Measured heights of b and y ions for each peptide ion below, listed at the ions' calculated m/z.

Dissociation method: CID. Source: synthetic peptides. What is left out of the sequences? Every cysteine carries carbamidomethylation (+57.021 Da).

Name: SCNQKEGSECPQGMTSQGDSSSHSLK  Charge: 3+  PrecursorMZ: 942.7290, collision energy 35
(347.2289 4) (y3)
(373.1956 3) (y7²⁺)
(430.7090 3) (y8²⁺)
(459.2198 1) (y9²⁺)
(484.2878 5) (y4)
(490.1714 8) (b4)
(510.7062 1) (b9²⁺)
(523.2491 11) (y10²⁺)
(566.7651 9) (y11²⁺)
(571.3198 11) (y5)
(590.7215 5) (b10²⁺)
(617.2889 8) (y12²⁺)
(618.2664 14) (b5)
(639.2479 7) (b11²⁺)
(658.3519 11) (y6)
(682.8091 7) (y13²⁺)
(703.2772 11) (b12²⁺)
(711.3199 38) (y14²⁺)
(731.7879 4) (b13²⁺)
(745.3839 43) (y7)
(747.3090 25) (b6)
(775.3492 12) (y15²⁺)
(797.3082 21) (b14²⁺)
(804.3305 51) (b7)
(823.8755 100) (y16²⁺)
(847.8320 17) (b15²⁺)
(860.4108 37) (y8)
(891.3625 33) (b8)
(903.8909 78) (y17²⁺)
(917.4323 75) (y9)
(955.3773 5) (b17²⁺)
(968.4122 5) (y18²⁺)
(983.8881 9) (b18²⁺)
(1011.9282 11) (y19²⁺)
(1020.4051 25) (b9)
(1040.4390 28) (y20²⁺)
(1041.4015 33) (b19²⁺)
(1045.4908 13) (y10)
(1084.9175 7) (b20²⁺)
(1128.4335 11) (b21²⁺)
(1132.5229 41) (y11)
(1169.0077 21) (y22²⁺)
(1171.9496 4) (b22²⁺)
(1180.4358 55) (b10)
(1233.0370 11) (y23²⁺)
(1233.5706 63) (y12)
(1240.4790 14) (b23²⁺)
(1277.4885 5) (b11)
(1283.9950 4) (b24²⁺)
(1290.0585 26) (y24²⁺)
(1340.5370 11) (b25²⁺)
(1364.6111 13) (y13)
(1370.0739 5) (y25²⁺)
(1405.5471 20) (b12)
(1421.6326 17) (y14)
(1462.5686 4) (b13)
(1549.6912 3) (y15)
(1593.6090 4) (b14)
(1646.7439 8) (y16)

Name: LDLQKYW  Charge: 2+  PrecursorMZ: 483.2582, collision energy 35
(205.0972 42) (y1)
(229.1183 46) (b2)
(312.6606 2) (y4²⁺)
(342.2024 17) (b3)
(368.1605 13) (y2)
(369.2027 50) (y5²⁺)
(381.2133 4) (b6²⁺)
(426.7162 4) (y6²⁺)
(470.2609 16) (b4)
(496.2554 28) (y3)
(598.3559 8) (b5)
(624.3140 54) (y4)
(737.3981 100) (y5)
(761.4192 64) (b6)
(852.4250 17) (y6)

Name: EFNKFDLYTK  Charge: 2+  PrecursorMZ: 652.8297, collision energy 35
(248.1605 21) (y2)
(277.1183 5) (b2)
(391.1612 5) (b3)
(393.7053 2) (y6²⁺)
(411.2238 20) (y3)
(457.7527 7) (y7²⁺)
(514.7742 41) (y8²⁺)
(519.2562 5) (b4)
(524.3079 85) (y4)
(579.7769 7) (b9²⁺)
(588.3084 31) (y9²⁺)
(639.3348 32) (y5)
(666.3246 3) (b5)
(781.3515 47) (b6)
(786.4033 100) (y6)
(894.4356 10) (b7)
(914.4982 24) (y7)
(1028.5411 27) (y8)
(1057.4989 13) (b8)
(1158.5466 14) (b9)

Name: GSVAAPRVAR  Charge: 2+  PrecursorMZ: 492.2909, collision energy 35
(175.1190 47) (y1)
(244.1292 24) (b3)
(246.1561 7) (y2)
(299.6928 24) (y5²⁺)
(315.1663 27) (b4)
(335.2114 20) (y6²⁺)
(345.2245 16) (y3)
(369.7165 4) (b8²⁺)
(370.7299 31) (y7²⁺)
(386.2034 9) (b5)
(420.2641 33) (y8²⁺)
(463.7802 13) (y9²⁺)
(483.2562 93) (b6)
(598.3784 55) (y5)
(639.3573 13) (b7)
(669.4155 24) (y6)
(738.4257 9) (b8)
(740.4526 24) (y7)
(809.4628 100) (b9)

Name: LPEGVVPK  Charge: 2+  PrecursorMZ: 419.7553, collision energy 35
(211.1441 5) (b2)
(244.1656 8) (y2)
(340.1867 3) (b3)
(343.2340 2) (y3)
(363.2133 100) (y7²⁺)
(496.2766 2) (b5)
(499.3239 6) (y5)
(595.3450 7) (b6)
(628.3665 19) (y6)
(725.4192 16) (y7)

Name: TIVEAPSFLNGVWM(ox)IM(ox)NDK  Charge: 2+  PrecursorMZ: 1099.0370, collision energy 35
(376.1827 4) (y3)
(443.2500 5) (b4)
(514.2871 15) (b5)
(523.2181 16) (y4)
(611.3399 2) (b6)
(636.3021 12) (y5)
(698.3719 4) (b7)
(750.3547 2) (y12²⁺)
(783.3375 24) (y6)
(793.8707 1) (y13²⁺)
(842.3971 66) (y14²⁺)
(845.4404 13) (b8)
(877.9156 38) (y15²⁺)
(942.4370 17) (y16²⁺)
(958.5244 16) (b9)
(969.4169 77) (y7)
(991.9712 21) (y17²⁺)
(1048.5132 2) (y18²⁺)
(1068.4852 13) (y8)
(1072.5674 16) (b10)
(1125.5067 40) (y9)
(1129.5887 3) (b11)
(1228.6572 26) (b12)
(1239.5497 50) (y10)
(1352.6337 35) (y11)
(1414.7366 10) (b13)
(1499.7021 12) (y12)
(1561.7720 7) (b14)
(1586.7341 6) (y13)
(1674.8560 9) (b15)
(1683.7870 100) (y14)
(1754.8241 12) (y15)
(1821.8914 4) (b16)
(1883.8666 2) (y16)
(1935.9343 1) (b17)